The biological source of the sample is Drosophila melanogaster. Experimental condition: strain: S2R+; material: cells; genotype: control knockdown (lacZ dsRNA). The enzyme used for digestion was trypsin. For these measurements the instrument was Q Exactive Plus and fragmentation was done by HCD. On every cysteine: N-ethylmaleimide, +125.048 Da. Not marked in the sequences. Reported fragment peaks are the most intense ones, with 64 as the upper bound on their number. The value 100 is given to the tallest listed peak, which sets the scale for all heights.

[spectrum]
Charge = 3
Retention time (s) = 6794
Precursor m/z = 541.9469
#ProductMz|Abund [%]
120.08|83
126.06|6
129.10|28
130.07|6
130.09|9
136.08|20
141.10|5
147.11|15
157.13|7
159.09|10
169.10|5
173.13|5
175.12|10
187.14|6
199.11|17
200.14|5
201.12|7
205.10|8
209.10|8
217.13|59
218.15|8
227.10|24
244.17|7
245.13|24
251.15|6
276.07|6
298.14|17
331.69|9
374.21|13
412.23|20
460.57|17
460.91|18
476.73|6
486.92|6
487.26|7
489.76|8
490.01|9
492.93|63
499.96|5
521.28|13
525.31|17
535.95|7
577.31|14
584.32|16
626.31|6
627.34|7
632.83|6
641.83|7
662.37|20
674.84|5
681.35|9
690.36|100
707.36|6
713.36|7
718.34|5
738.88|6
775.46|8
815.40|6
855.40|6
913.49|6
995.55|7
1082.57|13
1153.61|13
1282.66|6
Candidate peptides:
  FPPEASGYLHIGHAK: secure
Modified residues: none
Theoretical neutral mass: 1622.8205 Da
Mass error: -1.0 ppm
Matched intensity: 77%
Cleavages seen: 12 of 14
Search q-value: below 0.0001
Protein match: Bifunctional glutamate/proline--tRNA ligase (GluProRS, P28668)
Fragment ions:
* 120.08 = immonium F
* 129.10 = y1-H2O
* 130.09 = y1-NH3
* 136.08 = immonium Y
* 147.11 = y1
* 199.11 = PE-CO internal
* 200.14 = y2-H2O
* 201.12 = y2-NH3
* 209.10 = HA internal
* 217.13 = a2
* 218.15 = y2
* 227.10 = PE internal
* 245.13 = b2
* 251.15 = LH internal
* 298.14 = PEA internal
* 331.69 = y6(2+)
* 412.23 = y4
* 460.57 = y13(3+)
* 460.91 = y13(3+)+i
* 489.76 = y9-NH3(2+)
* 492.93 = y14(3+)
* 525.31 = y5
* 577.31 = y11(2+)
* 626.31 = b12-H2O(2+)
* 632.83 = y12-H2O(2+)
* 641.83 = y12(2+)
* 662.37 = y6
* 681.35 = y13-H2O(2+)
* 690.36 = y13(2+)
* 738.88 = y14(2+)
* 775.46 = y7
* 995.55 = y9
* 1082.57 = y10
* 1153.61 = y11
* 1282.66 = y12